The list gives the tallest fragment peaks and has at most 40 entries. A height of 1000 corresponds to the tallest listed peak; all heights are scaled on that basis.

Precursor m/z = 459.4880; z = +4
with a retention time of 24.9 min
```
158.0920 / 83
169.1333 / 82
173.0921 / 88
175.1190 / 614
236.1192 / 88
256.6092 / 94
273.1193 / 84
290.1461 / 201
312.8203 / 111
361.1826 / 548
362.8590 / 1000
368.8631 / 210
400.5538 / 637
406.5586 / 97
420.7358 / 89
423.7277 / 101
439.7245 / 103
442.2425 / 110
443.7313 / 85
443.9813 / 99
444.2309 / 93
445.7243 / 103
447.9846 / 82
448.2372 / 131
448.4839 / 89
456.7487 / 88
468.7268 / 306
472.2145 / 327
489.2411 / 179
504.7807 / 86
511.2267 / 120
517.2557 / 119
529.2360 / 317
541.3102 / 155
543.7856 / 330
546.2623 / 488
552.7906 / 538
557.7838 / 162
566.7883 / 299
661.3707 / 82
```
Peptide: EIRLERDPVITQADR, carrying an aluminium ion in place of three protons (+23.958 Da) at an undetermined site [highly likely, 90%]
Protein match: Soluble lytic murein transglycosylase SdpA (sdpA, A0A0H3C7P1)
Species: Caulobacter vibrioides
Measured neutral mass: 1833.923 Da
Peak labels:
- y1-NH3, 158.0920
- y1, 175.1190
- y4-H2O 2+, 236.1192
- y2-NH3, 273.1193
- y2, 290.1461
- b7 3+, 312.8203
- y3, 361.1826
- b7 2+, 468.7268
- y4-NH3, 472.2145
- y4, 489.2411
- y9-NH3 2+, 511.2267
- b8 2+, 517.2557
- b9-H2O 2+, 557.7838
- b9 2+, 566.7883

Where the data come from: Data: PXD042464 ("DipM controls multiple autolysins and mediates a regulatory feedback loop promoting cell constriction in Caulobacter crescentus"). The analysed material came from Caulobacter vibrioides. Recorded for this sample: strain: NA1000 derivative; material: cells; extract: anti-FLAG co-immunoprecipitation after formaldehyde crosslinking. The protease here was trypsin. Spectra from Q Exactive Plus, fragmentation method HCD.